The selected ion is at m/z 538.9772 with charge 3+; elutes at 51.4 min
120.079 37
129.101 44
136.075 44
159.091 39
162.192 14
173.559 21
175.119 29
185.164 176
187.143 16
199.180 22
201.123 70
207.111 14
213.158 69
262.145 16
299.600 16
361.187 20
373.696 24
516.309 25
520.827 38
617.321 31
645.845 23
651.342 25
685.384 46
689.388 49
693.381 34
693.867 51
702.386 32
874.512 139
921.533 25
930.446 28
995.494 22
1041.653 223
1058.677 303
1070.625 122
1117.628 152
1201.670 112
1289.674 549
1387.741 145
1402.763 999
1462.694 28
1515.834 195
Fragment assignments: 175.119 [y1 +R], 689.388 [y6], 874.512 [y8 +GK], 1117.628 [y11 +SGV], 1289.674 [y13 +GD], 1402.763 [y14 +I], 1515.834 [y15 +L], 213.158 [b2 +VL], 693.381 [y14-NH3++], 185.164 [a2], 201.123 [int(LS)]
Matches: {"VLIGDSGVGKSNLLSR": "90%"}
Modified residues: none | Chemical formula: C69H123N21O23 | Bond coverage: 7 of 15 | Measured neutral mass: 1613.910 Da | Cleavage: one end was not made by the enzyme

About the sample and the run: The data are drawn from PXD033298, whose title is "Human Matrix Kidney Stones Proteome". Sample organism: Homo sapiens. Proteomic characterisation of human kidney matrix stones to describe their protein composition. Three stones from patients with nephrolithiasis were each analysed in up to three technical replicate LC-MS/MS runs, without a comparison group. The sample: material: kidney matrix stone; clinical group: nephrolithiasis; extract: guanidine HCl/EDTA protein extract, tryptic digest. Proteins were proteolysed with trypsin. The spectra were recorded on Orbitrap Fusion.